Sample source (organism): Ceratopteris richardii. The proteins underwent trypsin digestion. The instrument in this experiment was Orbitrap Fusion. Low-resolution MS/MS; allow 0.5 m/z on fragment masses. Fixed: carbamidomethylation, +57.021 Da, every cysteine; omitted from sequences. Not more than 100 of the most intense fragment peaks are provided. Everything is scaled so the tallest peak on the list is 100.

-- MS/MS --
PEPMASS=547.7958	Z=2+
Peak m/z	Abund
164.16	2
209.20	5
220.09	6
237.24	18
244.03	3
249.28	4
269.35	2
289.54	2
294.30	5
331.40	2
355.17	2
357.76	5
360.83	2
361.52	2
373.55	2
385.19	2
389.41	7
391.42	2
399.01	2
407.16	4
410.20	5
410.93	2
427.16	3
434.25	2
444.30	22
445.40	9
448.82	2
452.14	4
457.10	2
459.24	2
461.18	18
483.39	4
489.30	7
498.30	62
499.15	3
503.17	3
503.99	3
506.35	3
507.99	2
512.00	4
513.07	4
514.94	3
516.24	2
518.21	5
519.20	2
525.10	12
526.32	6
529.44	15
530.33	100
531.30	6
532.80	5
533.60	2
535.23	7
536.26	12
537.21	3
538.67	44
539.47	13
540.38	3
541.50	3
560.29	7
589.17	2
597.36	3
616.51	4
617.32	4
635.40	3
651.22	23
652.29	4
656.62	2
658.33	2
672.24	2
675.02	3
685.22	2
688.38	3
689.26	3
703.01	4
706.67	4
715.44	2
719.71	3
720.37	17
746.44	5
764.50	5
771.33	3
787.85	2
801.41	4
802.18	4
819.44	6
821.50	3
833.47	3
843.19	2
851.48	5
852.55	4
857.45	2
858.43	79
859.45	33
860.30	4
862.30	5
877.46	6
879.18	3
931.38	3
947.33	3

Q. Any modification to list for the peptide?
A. No modification to report.

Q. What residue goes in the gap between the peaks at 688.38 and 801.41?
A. The spacing of 113.03 matches leucine or isoleucine (L/I), whose residue mass is 113.08.

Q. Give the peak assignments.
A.
444.30  y4
688.38  y6
801.41  y7
858.43  y8
498.30  y9++
237.24  b2
407.16  b4
536.26  b5
651.22  b6
851.48  b8
518.21  b5-H2O
746.44  b7-H2O
833.47  b8-H2O
209.20  a2
538.67  parent-H2O++
445.40  y4 isotope
519.20  b5-H2O isotope
537.21  b5 isotope
652.29  b6 isotope
859.45  y8 isotope

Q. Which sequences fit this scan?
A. VHGLEDLSPK
ID confidence: high
Also possible: none

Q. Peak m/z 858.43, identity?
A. m/z 858.43 is due to y8, that is, the last 8 residues (GLEDLSPK), charge 1+.